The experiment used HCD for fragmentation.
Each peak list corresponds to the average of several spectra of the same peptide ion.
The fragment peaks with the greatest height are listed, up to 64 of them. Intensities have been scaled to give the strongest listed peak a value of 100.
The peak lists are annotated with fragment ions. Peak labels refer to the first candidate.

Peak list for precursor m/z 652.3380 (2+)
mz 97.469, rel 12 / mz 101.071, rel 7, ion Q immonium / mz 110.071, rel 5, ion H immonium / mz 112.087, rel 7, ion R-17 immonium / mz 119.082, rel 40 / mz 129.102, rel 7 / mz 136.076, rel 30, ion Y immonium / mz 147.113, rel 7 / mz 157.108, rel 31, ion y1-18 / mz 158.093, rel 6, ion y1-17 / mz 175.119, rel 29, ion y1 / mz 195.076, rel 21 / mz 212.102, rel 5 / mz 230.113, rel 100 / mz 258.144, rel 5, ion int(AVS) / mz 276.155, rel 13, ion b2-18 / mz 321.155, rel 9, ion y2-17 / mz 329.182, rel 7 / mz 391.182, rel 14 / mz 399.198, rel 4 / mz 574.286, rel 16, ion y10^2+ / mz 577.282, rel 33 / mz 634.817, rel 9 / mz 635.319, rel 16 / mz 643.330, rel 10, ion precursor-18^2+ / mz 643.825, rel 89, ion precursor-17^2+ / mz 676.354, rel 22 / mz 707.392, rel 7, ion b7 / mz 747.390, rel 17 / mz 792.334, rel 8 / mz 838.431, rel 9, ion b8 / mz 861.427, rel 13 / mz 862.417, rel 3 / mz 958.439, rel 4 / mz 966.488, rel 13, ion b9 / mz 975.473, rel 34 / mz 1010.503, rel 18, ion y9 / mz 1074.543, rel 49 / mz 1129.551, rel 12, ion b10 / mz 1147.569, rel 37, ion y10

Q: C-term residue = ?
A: The residue is arginine (R).

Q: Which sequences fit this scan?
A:
  RHGAVSVMQYR (confidence 0.99)

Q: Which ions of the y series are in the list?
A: y1, y9 and y10.

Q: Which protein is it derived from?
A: Glutamate--tRNA ligase (gltX, P04805), residues 241 to 251.

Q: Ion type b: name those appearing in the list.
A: b7, b8, b9 and b10.